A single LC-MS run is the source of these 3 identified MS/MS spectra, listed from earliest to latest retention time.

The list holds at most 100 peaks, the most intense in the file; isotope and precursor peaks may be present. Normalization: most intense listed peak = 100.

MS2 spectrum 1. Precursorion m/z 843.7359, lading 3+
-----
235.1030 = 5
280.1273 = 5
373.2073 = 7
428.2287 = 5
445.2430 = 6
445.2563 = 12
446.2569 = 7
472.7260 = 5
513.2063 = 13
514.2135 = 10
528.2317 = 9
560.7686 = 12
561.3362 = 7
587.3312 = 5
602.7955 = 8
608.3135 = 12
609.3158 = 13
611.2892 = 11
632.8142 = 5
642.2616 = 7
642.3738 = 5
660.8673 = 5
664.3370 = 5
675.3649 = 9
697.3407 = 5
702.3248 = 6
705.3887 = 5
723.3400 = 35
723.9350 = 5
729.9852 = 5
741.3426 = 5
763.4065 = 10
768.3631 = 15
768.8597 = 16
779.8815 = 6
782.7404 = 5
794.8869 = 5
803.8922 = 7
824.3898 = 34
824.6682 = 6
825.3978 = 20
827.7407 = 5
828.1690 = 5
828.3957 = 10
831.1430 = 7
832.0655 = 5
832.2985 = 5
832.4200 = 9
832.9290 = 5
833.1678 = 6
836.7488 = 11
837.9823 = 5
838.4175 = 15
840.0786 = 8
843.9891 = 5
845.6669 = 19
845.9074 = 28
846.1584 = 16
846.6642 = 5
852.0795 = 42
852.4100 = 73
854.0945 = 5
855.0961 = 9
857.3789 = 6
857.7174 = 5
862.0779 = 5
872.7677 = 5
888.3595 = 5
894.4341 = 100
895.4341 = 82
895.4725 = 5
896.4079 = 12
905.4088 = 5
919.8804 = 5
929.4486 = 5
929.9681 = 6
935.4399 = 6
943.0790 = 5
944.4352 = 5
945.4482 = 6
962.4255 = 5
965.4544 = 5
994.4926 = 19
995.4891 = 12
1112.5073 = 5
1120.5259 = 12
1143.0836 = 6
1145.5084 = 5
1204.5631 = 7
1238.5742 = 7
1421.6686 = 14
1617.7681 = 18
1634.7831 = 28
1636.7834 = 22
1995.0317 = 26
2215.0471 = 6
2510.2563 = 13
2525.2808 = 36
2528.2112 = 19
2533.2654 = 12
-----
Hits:
  KLYGVDSMPETAENVATDYGVNR (prob. 99%)
Identified fragments: y4 (445.26), y5 +Y (608.31), y6 +D (723.34), y7 +T (824.39), y9 +VA (994.49), b5 (561.34), b7 +DS (763.41), b8 +M (894.43), b10 +PE (1120.53), b10^2 (560.77), b11^2 +T (611.29), b13 +AE (1421.67), b14^2 +N (768.36), b15 +V (1634.78), y4-NH3 (428.23), b4-NH3 (445.24), b11-NH3 (1204.56), b13-H2O^2 (702.32), b15-NH3 (1617.77), b21-NH3^2 (1112.51), internal-PETAE (528.23), y4 iso1 (446.26), b14^2 iso1 (768.86), y7 iso1 (825.40), b8 iso1 (895.43), y9 iso1 (995.49)

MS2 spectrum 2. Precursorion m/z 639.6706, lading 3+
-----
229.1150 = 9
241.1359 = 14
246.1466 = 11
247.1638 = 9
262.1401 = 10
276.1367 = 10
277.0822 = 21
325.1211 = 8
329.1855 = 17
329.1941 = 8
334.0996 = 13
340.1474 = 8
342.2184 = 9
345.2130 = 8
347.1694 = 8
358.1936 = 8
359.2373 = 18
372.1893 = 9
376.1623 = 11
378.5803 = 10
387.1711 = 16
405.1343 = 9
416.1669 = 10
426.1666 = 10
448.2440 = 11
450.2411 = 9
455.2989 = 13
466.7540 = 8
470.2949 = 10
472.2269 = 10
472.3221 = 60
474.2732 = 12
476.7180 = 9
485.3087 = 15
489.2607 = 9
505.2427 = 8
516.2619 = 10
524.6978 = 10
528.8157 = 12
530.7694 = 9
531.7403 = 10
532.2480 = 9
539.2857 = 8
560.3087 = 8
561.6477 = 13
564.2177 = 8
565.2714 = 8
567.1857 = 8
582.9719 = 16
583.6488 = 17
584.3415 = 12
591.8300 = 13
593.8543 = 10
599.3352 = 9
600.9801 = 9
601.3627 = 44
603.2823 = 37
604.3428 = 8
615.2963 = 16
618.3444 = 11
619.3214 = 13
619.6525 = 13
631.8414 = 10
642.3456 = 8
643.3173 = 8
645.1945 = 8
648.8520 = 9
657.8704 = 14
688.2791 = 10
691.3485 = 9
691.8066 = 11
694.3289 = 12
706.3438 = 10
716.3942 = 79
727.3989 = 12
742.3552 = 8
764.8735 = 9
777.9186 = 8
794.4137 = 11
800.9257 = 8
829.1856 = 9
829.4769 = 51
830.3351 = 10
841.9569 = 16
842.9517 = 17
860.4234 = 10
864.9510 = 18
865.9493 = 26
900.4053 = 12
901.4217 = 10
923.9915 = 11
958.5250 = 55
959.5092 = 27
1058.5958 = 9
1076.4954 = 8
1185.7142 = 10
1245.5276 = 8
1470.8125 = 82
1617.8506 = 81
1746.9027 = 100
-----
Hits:
  AVEM(+15.99)GVEKVELDELLAR (prob. 99%)
Identified fragments: y3 +LAR (359.24), y4 +L (472.32), y5 +E (601.36), y6 +D (716.39), y7 +L (829.48), y8 +E (958.53), y11^2 +EKV (657.87), y13 +GV (1470.81), y14 +M(+15.99) (1617.85), y15 +E (1746.90), y15^3 (582.97), b6 (603.28), b8 +EK (860.42), y3-NH3 (342.22), y4-NH3 (455.30), y5-NH3 (584.34), y11-H2O^2 (648.85), y13-NH3^2 (727.40), y14-NH3^2 (800.93), y15-H2O^2 (864.95), b6-CH4SO (539.29), internal-KVEL (470.29)

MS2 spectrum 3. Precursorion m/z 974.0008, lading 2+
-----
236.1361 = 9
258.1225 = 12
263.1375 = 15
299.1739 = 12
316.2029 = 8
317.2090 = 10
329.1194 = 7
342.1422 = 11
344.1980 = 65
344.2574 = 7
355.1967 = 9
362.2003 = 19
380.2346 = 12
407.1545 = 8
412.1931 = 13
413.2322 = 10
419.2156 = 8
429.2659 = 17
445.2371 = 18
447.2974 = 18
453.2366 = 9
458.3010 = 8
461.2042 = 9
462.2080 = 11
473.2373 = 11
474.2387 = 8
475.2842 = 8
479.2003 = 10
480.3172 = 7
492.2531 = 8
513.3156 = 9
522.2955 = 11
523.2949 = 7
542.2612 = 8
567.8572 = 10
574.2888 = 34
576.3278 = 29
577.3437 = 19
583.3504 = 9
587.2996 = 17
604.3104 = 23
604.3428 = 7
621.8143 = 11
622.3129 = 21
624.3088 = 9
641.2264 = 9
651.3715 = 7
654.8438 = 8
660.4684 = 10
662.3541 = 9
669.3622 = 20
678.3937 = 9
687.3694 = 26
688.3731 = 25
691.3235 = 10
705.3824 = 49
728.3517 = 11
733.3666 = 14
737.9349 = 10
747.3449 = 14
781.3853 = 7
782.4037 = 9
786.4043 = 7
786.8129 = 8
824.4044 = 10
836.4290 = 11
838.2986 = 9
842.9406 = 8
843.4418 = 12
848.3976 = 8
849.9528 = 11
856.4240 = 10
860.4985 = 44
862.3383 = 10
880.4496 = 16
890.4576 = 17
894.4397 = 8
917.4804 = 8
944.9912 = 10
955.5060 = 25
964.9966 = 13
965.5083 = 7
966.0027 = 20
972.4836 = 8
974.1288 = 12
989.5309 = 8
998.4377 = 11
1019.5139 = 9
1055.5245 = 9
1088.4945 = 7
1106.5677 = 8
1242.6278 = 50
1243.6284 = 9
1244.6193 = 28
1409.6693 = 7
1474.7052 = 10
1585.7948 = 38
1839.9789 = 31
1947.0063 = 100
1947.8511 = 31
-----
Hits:
  FTILTEPPSIDAGEITDK (prob. 90%)
Identified fragments: y7 (733.37), y8 +D (848.40), y12 (1242.63), y12^2 (621.81), y15 +LTE (1585.79), y16^2 +I (849.95), b3 +FTI (362.20), b4 +L (475.28), b5 +T (576.33), b6 +E (705.38), y5-H2O (587.30), y14-NH3^2 (728.35), b3-H2O (344.20), b6-H2O (687.37), a4 (447.30), prec-H2O^2 (965.00), y12 iso1 (1243.63)

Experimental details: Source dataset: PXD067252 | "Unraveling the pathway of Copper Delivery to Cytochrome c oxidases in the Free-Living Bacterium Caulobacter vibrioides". The sample was prepared from Caulobacter vibrioides NA1000. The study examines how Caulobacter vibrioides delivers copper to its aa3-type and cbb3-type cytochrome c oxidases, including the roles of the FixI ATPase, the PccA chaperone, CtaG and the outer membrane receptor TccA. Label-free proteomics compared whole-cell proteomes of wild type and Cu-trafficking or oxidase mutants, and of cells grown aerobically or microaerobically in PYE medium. Recorded for this sample: strain: NA1000; material: whole cells. Proteolytic enzyme: trypsin. The peptides were measured on timsTOF Pro.